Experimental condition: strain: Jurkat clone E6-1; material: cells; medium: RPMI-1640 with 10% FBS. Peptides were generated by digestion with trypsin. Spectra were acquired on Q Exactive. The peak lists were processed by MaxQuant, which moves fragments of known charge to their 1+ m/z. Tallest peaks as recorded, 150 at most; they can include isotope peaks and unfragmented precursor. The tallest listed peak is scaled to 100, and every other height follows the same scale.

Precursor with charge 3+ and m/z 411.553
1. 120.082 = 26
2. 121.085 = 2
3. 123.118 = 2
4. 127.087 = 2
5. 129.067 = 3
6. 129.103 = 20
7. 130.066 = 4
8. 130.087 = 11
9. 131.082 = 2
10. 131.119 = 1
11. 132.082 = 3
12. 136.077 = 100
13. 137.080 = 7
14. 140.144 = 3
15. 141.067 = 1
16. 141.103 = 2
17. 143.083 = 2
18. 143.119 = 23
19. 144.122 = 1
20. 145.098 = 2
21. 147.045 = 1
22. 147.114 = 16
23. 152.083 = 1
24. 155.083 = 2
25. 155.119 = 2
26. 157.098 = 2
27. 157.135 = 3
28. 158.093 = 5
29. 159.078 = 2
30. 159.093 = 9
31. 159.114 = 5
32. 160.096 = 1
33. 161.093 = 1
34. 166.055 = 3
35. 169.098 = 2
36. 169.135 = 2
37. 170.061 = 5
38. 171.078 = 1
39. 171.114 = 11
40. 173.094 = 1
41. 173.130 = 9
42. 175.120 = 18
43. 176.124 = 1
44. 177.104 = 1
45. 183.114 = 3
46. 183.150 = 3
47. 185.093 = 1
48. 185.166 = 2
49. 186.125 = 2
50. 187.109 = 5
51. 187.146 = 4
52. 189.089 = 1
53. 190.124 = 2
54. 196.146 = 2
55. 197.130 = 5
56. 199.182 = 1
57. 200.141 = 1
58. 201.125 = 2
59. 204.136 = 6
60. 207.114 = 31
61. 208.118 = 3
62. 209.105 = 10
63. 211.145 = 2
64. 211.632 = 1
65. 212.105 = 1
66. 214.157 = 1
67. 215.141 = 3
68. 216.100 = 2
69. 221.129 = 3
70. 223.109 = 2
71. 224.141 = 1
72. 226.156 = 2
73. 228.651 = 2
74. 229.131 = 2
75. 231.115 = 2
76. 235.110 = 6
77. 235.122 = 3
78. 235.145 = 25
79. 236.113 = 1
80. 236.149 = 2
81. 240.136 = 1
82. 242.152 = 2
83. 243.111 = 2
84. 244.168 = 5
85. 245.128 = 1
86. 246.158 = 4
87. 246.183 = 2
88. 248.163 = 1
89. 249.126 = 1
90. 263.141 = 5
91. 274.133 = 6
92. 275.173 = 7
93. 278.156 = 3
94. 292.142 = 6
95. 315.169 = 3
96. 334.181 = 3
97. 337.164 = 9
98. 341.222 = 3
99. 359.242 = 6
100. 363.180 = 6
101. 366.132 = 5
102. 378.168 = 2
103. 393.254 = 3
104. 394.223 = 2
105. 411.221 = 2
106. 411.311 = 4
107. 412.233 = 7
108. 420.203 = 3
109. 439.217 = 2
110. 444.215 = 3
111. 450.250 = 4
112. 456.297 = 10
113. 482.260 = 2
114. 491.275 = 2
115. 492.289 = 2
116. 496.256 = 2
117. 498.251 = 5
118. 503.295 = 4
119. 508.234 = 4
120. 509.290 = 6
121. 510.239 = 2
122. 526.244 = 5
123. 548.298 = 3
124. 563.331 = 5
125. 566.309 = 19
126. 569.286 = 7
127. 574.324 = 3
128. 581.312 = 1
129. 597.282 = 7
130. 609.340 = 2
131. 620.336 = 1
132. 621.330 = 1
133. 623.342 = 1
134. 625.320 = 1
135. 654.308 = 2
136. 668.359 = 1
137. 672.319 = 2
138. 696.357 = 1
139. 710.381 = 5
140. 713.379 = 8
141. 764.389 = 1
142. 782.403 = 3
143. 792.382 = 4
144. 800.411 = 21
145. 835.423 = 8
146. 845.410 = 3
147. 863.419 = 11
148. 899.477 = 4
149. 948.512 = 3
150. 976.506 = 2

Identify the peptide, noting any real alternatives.
VAYVSFGPHAGK [secure]

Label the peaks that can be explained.
120.082 Imm-F, 121.085 Imm-F isotope, 127.087 internal GP-28, 129.067 internal AG, 129.103 y1-18, 130.087 y1-17, 136.077 Imm-Y, 137.080 Imm-Y isotope, 143.119 a2, 144.122 a2 isotope, 147.114 y1, 155.083 internal GP, 171.114 b2, 186.125 y2-18, 187.109 y2-17, 204.136 y2, 207.114 internal AY-28, 208.118 internal AY-28 isotope, 209.105 internal HA, 235.110 internal AY, 235.122 internal PH, 235.145 internal YV-28, 236.113 internal AY isotope, 236.149 internal YV-28 isotope, 263.141 internal YV, 275.173 y3, 292.142 internal GPH, 334.181 b3, 363.180 internal GPHA, 394.223 y4-18, 509.290 y5, 566.309 y6, 696.357 y7-17, 713.379 y7, 782.403 y8-18, 800.411 y8, 899.477 y9

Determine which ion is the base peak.
The signal at m/z 136.077 is annotated Imm-Y: the immonium ion of tyrosine.